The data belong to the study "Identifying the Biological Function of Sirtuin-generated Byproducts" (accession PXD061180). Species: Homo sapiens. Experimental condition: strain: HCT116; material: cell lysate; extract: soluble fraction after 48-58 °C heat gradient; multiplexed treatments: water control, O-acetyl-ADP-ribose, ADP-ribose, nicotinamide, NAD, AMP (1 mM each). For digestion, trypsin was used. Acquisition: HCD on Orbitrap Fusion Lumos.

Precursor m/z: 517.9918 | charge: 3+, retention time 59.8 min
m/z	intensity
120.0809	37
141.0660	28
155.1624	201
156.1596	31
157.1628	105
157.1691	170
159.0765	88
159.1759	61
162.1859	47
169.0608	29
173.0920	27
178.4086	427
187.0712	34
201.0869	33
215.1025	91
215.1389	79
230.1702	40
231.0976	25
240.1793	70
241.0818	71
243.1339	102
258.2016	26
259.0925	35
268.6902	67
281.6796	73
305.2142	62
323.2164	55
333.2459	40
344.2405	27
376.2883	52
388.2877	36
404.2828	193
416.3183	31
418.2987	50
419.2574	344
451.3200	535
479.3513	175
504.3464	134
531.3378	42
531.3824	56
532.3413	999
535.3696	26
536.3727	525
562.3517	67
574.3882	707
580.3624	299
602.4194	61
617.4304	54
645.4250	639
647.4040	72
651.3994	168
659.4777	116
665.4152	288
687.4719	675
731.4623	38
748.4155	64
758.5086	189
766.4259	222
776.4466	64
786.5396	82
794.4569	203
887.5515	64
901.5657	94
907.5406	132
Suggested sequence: [TMTpro]-VIGLVDAEK[TMTpro]
Match confidence: 99%
Modified residues: a TMTpro tag on the N-terminus and a TMTpro tag on K9
Calculated monoisotopic mass: 1550.9529 Da
Cleavages seen: 7 of 8
Protein: 26S proteasome regulatory subunit 6A (PSMC3, P17980)
Residues: 136-144
Species: Homo sapiens
Cleavage: one end was not made by the enzyme
Residues the ladder does not order: I2-G3
What each peak is:
281.6796 y2-18^2+
305.2142 whole tag
376.2883 a1
404.2828 b1
451.3200 y1
562.3517 y2-18
574.3882 b3
580.3624 y2
651.3994 y3
659.4777 a4
687.4719 b4
748.4155 y4-18
766.4259 y4
786.5396 b5
901.5657 b6